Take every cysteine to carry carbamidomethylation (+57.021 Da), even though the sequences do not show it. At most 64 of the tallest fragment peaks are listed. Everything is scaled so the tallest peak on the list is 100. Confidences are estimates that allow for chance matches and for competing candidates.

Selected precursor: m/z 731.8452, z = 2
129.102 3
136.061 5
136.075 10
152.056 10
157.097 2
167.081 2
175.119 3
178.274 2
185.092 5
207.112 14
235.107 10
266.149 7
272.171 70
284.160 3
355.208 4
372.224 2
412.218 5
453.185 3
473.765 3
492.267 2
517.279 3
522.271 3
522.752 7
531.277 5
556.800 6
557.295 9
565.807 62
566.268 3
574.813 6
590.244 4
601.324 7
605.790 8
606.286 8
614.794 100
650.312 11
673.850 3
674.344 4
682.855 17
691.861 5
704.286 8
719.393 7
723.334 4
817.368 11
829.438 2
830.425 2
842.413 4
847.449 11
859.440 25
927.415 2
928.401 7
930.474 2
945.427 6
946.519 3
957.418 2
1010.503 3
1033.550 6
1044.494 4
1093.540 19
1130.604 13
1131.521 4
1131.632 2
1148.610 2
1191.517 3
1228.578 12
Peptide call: YAPSVQLNHT[Phospho]PR
Match confidence: 99%
Calculated monoisotopic mass: 1461.6766 Da
Mass error: -0.5 ppm
Bond coverage: 11 of 11
Precursor neutral mass: 1461.676 Da
Residues the ladder does not order: none
Fragment ions:
136.075  imm Y
157.097  internal PS-CO
167.081  internal PS-H2O
175.119  y1
185.092  internal PS
207.112  a2
235.107  b2
266.149  internal PSV-H2O
272.171  y2
284.160  internal PSV
355.208  y3-H3PO4
412.218  internal PSVQ
453.185  y3
473.765  y8-H3PO4++
492.267  y4-H3PO4
517.279  y9-H3PO4++
522.752  y8++
565.807  y10-H3PO4++
566.268  y9++
590.244  y4
601.324  y11-H3PO4++
605.790  y10-H2O++
606.286  y10-H2O++ 13C
614.794  y10++
650.312  y11++
682.855  prec-H3PO4++
704.286  y5
719.393  y6-H3PO4
723.334  prec-NH3++
817.368  y6
847.449  y7-H3PO4
927.415  y7-H2O
928.401  y7-NH3
945.427  y7
946.519  y8-H3PO4
1010.503  b9
1033.550  y9-H3PO4
1044.494  y8
1093.540  b10-H3PO4
1130.604  y10-H3PO4
1131.521  y9
1191.517  b10
1228.578  y10

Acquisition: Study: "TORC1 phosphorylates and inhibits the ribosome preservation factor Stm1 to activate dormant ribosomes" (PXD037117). Species listed for the study: Saccharomyces cerevisiae and Homo sapiens. The sample: extract: phosphopeptides (Fe(III)-IMAC enrichment). The experiment used Orbitrap Fusion Lumos as its mass spectrometer.